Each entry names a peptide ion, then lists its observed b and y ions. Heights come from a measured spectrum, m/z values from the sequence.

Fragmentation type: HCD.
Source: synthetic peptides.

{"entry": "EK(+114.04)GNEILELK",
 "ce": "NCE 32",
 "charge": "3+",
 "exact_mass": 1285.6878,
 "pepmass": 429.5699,
 "mzs": [147.113, 251.665, 260.197, 372.188, 389.239, 429.209, 502.324, 543.252, 615.408, 672.295, 785.379, 915.515],
 "intensities": [26, 5, 64, 5, 20, 4, 100, 6, 16, 21, 2, 1],
 "label": ["y(1)", "y(4)^2", "y(2)", "b(2)", "y(3)", "b(3)", "y(4)", "b(4)", "y(5)", "b(5)", "b(6)", "y(8)"]}

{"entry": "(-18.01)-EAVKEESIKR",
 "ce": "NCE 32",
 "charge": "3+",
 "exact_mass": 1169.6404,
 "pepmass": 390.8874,
 "mzs": [152.111, 175.119, 183.076, 208.653, 252.169, 282.145, 303.214, 316.690, 381.211, 410.240, 416.298, 445.259, 494.793, 503.330, 539.282, 632.373, 668.325, 755.357, 761.415, 889.510],
 "intensities": [3, 71, 12, 10, 40, 6, 100, 8, 23, 5, 40, 87, 11, 52, 31, 33, 15, 8, 43, 4],
 "label": ["y(2)^2", "y(1)", "b(2)", "y(3)^2", "y(4)^2", "b(3)", "y(2)", "y(5)^2", "y(6)^2", "b(4)", "y(3)", "y(7)^2", "y(8)^2", "y(4)", "b(5)", "y(5)", "b(6)", "b(7)", "y(6)", "y(7)"]}

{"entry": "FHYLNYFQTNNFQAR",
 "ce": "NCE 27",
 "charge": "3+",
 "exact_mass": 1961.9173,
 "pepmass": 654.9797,
 "mzs": [175.119, 246.156, 285.135, 374.215, 419.698, 448.198, 521.283, 561.282, 607.785, 635.326, 675.325, 749.369, 838.388, 850.417, 978.475, 985.457, 1113.515],
 "intensities": [9, 11, 25, 23, 6, 11, 27, 8, 10, 34, 31, 40, 100, 82, 38, 27, 9],
 "label": ["y(1)", "y(2)", "b(2)", "y(3)", "b(6)^2", "b(3)", "y(4)", "b(4)", "b(9)^2", "y(5)", "b(5)", "y(6)", "b(6)", "y(7)", "y(8)", "b(7)", "b(8)"]}

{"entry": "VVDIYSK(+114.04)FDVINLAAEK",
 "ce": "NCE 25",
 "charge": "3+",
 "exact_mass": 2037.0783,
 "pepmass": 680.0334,
 "mzs": [147.113, 199.144, 276.155, 314.171, 347.193, 379.724, 418.230, 427.255, 429.258, 531.314, 560.306, 590.318, 591.295, 640.830, 645.357, 677.350, 681.375, 724.891, 754.393, 758.441, 806.422, 810.935, 857.509, 862.965, 919.488, 920.478, 970.012, 972.536, 1066.557, 1119.604, 1181.584, 1280.652, 1361.742, 1448.774],
 "intensities": [4, 40, 4, 31, 9, 3, 11, 10, 1, 7, 2, 4, 5, 3, 33, 1, 12, 29, 1, 31, 56, 1, 13, 16, 2, 100, 14, 20, 1, 20, 5, 5, 3, 3],
 "label": ["y(1)", "b(2)", "y(2)", "b(3)", "y(3)", "y(7)^2", "y(4)", "b(4)", "y(8)^2", "y(5)", "y(10)^2", "b(5)", "b(9)^2", "b(10)^2", "y(6)", "b(6)", "y(11)^2", "y(12)^2", "b(12)^2", "y(7)", "y(13)^2", "b(13)^2", "y(8)", "y(14)^2", "b(7)", "y(15)^2", "y(16)^2", "y(9)", "b(8)", "y(10)", "b(9)", "b(10)", "y(11)", "y(12)"]}

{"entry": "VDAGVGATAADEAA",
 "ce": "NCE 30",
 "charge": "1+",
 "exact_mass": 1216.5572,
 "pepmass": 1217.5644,
 "mzs": [161.092, 215.103, 286.140, 343.161, 442.230, 499.251, 570.288, 648.284, 671.336, 742.373, 776.342, 932.432, 1003.469, 1057.480, 1128.517],
 "intensities": [2, 4, 11, 100, 40, 16, 42, 6, 22, 18, 5, 5, 4, 18, 4],
 "label": ["y(2)", "b(2)", "b(3)", "b(4)", "b(5)", "b(6)", "b(7)", "y(7)", "b(8)", "b(9)", "y(9)", "y(11)", "y(12)", "b(12)", "b(13)"]}

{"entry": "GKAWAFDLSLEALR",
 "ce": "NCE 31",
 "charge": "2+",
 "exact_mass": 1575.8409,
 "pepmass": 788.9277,
 "mzs": [175.119, 186.124, 257.161, 288.203, 359.240, 443.240, 488.283, 514.277, 601.367, 660.851, 661.346, 688.399, 760.417, 776.373, 801.483, 889.457, 916.510, 976.489, 1063.578, 1089.573, 1134.615, 1218.615, 1320.695, 1391.732, 1402.737],
 "intensities": [9, 39, 28, 3, 10, 17, 7, 19, 7, 2, 8, 24, 5, 7, 33, 3, 46, 2, 84, 2, 100, 2, 56, 42, 2],
 "label": ["y(1)", "b(2)", "b(3)", "y(2)", "y(3)", "b(4)", "y(4)", "b(5)", "y(5)", "y(11)^2", "b(6)", "y(6)", "y(13)^2", "b(7)", "y(7)", "b(8)", "y(8)", "b(9)", "y(9)", "b(10)", "y(10)", "b(11)", "y(11)", "y(12)", "b(13)"]}

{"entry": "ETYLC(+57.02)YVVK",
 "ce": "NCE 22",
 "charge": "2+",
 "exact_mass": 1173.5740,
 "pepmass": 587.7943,
 "mzs": [147.113, 231.098, 246.181, 345.250, 391.217, 394.161, 472.749, 507.245, 508.313, 523.273, 668.344, 781.428, 929.407, 944.491, 1028.476, 1045.539],
 "intensities": [22, 14, 15, 7, 10, 6, 38, 3, 25, 4, 100, 50, 1, 42, 1, 1],
 "label": ["y(1)", "b(2)", "y(2)", "y(3)", "y(6)^2", "b(3)", "y(7)^2", "b(4)", "y(4)", "y(8)^2", "y(5)", "y(6)", "b(7)", "y(7)", "b(8)", "y(8)"]}

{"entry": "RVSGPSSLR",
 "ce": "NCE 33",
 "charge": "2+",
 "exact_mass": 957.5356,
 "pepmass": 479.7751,
 "mzs": [175.119, 256.177, 343.209, 400.230, 462.267, 559.320, 584.315, 616.341, 671.347, 703.373, 784.431, 802.442],
 "intensities": [100, 6, 6, 14, 9, 7, 15, 13, 49, 54, 35, 53],
 "label": ["y(1)", "b(2)", "b(3)", "b(4)", "y(4)", "y(5)", "b(6)", "y(6)", "b(7)", "y(7)", "b(8)", "y(8)"]}

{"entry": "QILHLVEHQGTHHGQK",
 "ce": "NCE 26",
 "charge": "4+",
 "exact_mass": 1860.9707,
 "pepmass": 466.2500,
 "mzs": [147.113, 235.130, 242.150, 303.659, 332.193, 343.837, 382.694, 419.874, 446.723, 457.569, 469.252, 485.777, 503.255, 515.252, 529.943, 540.950, 572.629, 578.645, 579.774, 606.311, 629.308, 685.850, 754.379, 764.380],
 "intensities": [33, 75, 19, 5, 41, 31, 20, 19, 19, 64, 44, 12, 100, 56, 8, 94, 14, 19, 67, 8, 73, 64, 14, 25],
 "label": ["y(1)", "y(4)^2", "b(2)", "y(5)^2", "y(3)", "y(9)^3", "y(7)^2", "y(11)^3", "y(8)^2", "y(12)^3", "y(4)", "b(8)^2", "y(13)^3", "y(9)^2", "b(14)^3", "y(14)^3", "b(15)^3", "y(15)^3", "y(10)^2", "y(5)", "y(11)^2", "y(12)^2", "y(13)^2", "y(7)"]}

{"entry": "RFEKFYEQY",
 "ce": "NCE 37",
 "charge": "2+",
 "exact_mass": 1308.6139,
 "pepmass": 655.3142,
 "mzs": [182.081, 304.177, 310.140, 354.695, 433.219, 436.227, 500.748, 561.314, 564.777, 708.383, 871.446, 1000.489, 1128.547],
 "intensities": [97, 16, 9, 13, 100, 17, 7, 53, 6, 39, 29, 60, 6],
 "label": ["y(1)", "b(2)", "y(2)", "b(5)^2", "b(3)", "b(6)^2", "b(7)^2", "b(4)", "b(8)^2", "b(5)", "b(6)", "b(7)", "b(8)"]}

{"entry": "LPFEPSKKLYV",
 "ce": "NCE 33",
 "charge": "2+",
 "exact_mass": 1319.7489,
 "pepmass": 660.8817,
 "mzs": [118.086, 211.144, 281.150, 358.213, 417.758, 464.269, 487.255, 522.329, 555.813, 602.342, 604.340, 650.424, 834.508, 927.530, 963.551, 1040.614, 1110.619],
 "intensities": [7, 43, 44, 15, 21, 30, 31, 18, 10, 20, 68, 15, 100, 28, 21, 14, 36],
 "label": ["y(1)", "b(2)", "y(2)", "b(3)", "y(7)^2", "b(8)^2", "b(4)", "y(4)", "y(9)^2", "b(10)^2", "y(10)^2", "y(5)", "y(7)", "b(8)", "y(8)", "b(9)", "y(9)"]}

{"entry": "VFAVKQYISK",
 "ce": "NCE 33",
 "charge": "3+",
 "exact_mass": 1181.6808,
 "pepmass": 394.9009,
 "mzs": [147.113, 234.145, 247.144, 318.181, 347.229, 383.727, 433.261, 468.779, 510.292, 542.313, 638.351, 766.446, 865.514, 936.551],
 "intensities": [56, 100, 29, 10, 25, 33, 21, 24, 38, 16, 49, 62, 19, 6],
 "label": ["y(1)", "y(2)", "b(2)", "b(3)", "y(3)", "y(6)^2", "y(7)^2", "y(8)^2", "y(4)", "y(9)^2", "y(5)", "y(6)", "y(7)", "y(8)"]}